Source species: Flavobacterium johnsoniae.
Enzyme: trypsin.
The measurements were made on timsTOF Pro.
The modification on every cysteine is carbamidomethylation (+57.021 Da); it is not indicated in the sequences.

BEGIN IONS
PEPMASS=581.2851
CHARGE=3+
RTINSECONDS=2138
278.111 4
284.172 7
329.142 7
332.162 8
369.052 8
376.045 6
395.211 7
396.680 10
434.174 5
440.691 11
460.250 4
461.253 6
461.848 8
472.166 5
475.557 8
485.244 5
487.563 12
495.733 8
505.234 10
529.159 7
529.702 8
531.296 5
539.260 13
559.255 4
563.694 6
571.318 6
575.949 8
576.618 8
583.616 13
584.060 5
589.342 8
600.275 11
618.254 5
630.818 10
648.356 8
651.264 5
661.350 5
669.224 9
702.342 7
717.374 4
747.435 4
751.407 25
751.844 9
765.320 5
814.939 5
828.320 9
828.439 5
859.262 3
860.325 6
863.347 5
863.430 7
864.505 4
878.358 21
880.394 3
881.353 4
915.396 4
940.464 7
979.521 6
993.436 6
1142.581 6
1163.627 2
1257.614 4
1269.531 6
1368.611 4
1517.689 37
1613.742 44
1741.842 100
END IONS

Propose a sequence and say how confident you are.
KPDGSDYDIYKDGLR, confident, 99%

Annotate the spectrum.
{"y4": 460.250, "y6": 751.407, "y7": 864.505, "y8": 979.521, "y9": 1142.581, "y10": 1257.614, "y14": 1613.742, "b5": 485.244, "b8": 878.358, "y5-17": 571.318, "precursor": 1741.842, "PDGSD internal": 472.166}